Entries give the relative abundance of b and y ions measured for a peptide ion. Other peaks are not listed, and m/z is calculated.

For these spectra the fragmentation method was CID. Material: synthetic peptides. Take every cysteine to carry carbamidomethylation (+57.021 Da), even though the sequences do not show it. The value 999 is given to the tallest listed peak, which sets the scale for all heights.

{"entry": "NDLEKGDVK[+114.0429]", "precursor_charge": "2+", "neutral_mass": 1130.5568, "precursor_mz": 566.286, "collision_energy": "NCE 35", "peaks": [[230.077,190,"b2"],[261.156,829,"y1"],[343.161,360,"b3"],[360.224,410,"y2"],[395.209,20,"y6++"],[451.751,160,"y7++"],[472.204,220,"b4"],[475.251,30,"y3"],[509.264,939,"y8++"],[532.273,230,"y4"],[600.299,30,"b5"],[657.320,20,"b6"],[660.367,320,"y5"],[772.347,480,"b7"],[789.410,619,"y6"],[871.416,999,"b8"],[902.494,430,"y7"],[1017.521,10,"y8"]]}

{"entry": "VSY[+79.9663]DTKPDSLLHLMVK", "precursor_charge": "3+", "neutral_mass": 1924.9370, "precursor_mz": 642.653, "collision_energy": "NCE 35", "peaks": [[187.108,10,"b2"],[246.181,20,"y2"],[314.186,50,"y5++"],[370.728,40,"y6++"],[377.222,30,"y3"],[387.657,10,"b6++"],[427.270,30,"y7++"],[430.137,30,"b3"],[436.184,10,"b7++"],[470.786,120,"y8++"],[490.306,70,"y4"],[493.697,40,"b8++"],[528.299,40,"y9++"],[537.213,40,"b9++"],[545.164,180,"b4"],[576.826,420,"y10++"],[593.755,70,"b10++"],[627.365,300,"y5"],[646.212,10,"b5"],[691.397,270,"y12++"],[718.826,80,"b12++"],[740.449,120,"y6"],[748.911,90,"y13++"],[774.307,90,"b6"],[775.369,100,"b13++"],[840.889,190,"b14++"],[853.533,40,"y7"],[870.426,739,"y14++"],[871.360,100,"b7"],[890.423,160,"b15++"],[913.942,999,"y15++"],[940.565,90,"y8"],[986.387,50,"b8"],[1055.592,30,"y9"],[1073.419,30,"b9"],[1152.645,150,"y10"],[1186.503,20,"b10"],[1299.587,10,"b11"]]}

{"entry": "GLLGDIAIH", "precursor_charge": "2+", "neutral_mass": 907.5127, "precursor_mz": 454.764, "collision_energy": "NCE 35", "peaks": [[156.077,50,"y1"],[171.113,240,"b2"],[269.161,70,"y2"],[284.197,320,"b3"],[313.169,40,"y6++"],[340.198,150,"y3"],[341.218,120,"b4"],[369.711,929,"y7++"],[426.253,50,"y8++"],[568.309,170,"y5"],[569.329,150,"b6"],[625.330,999,"y6"],[640.366,50,"b7"],[738.414,699,"y7"],[753.451,30,"b8"]]}

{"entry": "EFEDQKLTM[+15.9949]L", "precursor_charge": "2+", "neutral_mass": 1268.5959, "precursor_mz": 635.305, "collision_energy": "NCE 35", "peaks": [[277.118,143,"b2"],[279.137,742,"y2"],[375.215,57,"y6++"],[380.185,599,"y3"],[389.174,57,"b6++"],[406.161,86,"b3"],[493.269,428,"y4"],[496.240,57,"b8++"],[497.250,228,"y8++"],[521.188,143,"b4"],[569.758,999,"b9++"],[570.784,371,"y9++"],[621.364,828,"y5"],[649.246,171,"b5"],[749.423,400,"y6"],[777.341,114,"b6"],[864.450,657,"y7"],[890.425,285,"b7"],[991.473,457,"b8"],[993.492,457,"y8"],[1138.509,57,"b9"]]}

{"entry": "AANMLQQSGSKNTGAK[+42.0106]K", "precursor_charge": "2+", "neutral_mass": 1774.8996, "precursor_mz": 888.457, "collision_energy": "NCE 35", "peaks": [[257.124,60,"b3"],[317.218,270,"y2"],[388.165,150,"b4"],[445.277,130,"y4"],[501.249,230,"b5"],[546.325,200,"y5"],[558.777,20,"b11++"],[615.798,30,"b12++"],[629.308,310,"b6"],[638.336,90,"y12++"],[660.367,380,"y6"],[666.322,20,"b13++"],[694.833,190,"b14++"],[757.366,160,"b7"],[760.398,290,"y14++"],[788.462,290,"y7"],[815.404,130,"b16++"],[817.420,450,"y15++"],[844.398,220,"b8"],[852.939,120,"y16++"],[875.495,130,"y8"],[901.420,30,"b9"],[932.516,509,"y9"],[988.452,50,"b10"],[1019.548,999,"y10"],[1116.547,40,"b11"],[1147.607,509,"y11"],[1230.590,140,"b12"],[1275.665,410,"y12"],[1331.637,110,"b13"],[1388.659,340,"b14"],[1459.696,180,"b15"],[1629.801,120,"b16"]]}

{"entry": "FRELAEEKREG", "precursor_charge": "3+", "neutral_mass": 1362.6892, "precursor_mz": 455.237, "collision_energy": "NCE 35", "peaks": [[217.113,14,"b3++"],[245.143,178,"y4++"],[273.655,27,"b4++"],[304.177,68,"b2"],[309.664,753,"y5++"],[361.183,315,"y3"],[373.695,55,"b6++"],[374.185,82,"y6++"],[409.704,123,"y7++"],[433.219,274,"b3"],[438.217,82,"b7++"],[466.246,110,"y8++"],[489.278,438,"y4"],[502.264,27,"b8++"],[530.767,137,"y9++"],[546.303,342,"b4"],[580.315,150,"b9++"],[608.818,55,"y10++"],[617.341,561,"b5"],[618.321,684,"y5"],[644.836,55,"b10++"],[746.383,999,"b6"],[747.363,602,"y6"],[818.400,41,"y7"],[875.426,137,"b7"]]}

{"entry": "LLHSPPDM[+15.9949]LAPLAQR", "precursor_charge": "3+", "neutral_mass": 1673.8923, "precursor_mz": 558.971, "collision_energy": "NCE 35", "peaks": [[292.679,170,"y5++"],[328.198,30,"y6++"],[374.215,50,"y3"],[454.221,70,"b8++"],[458.258,10,"y8++"],[487.299,40,"y4"],[510.763,140,"b9++"],[546.281,759,"b10++"],[584.352,999,"y5"],[612.824,10,"y11++"],[651.350,20,"b12++"],[655.389,80,"y6"],[656.340,30,"y12++"],[686.868,20,"b13++"],[760.399,10,"b7"],[768.473,40,"y7"],[907.434,20,"b8"],[1020.518,20,"b9"],[1091.555,70,"b10"]]}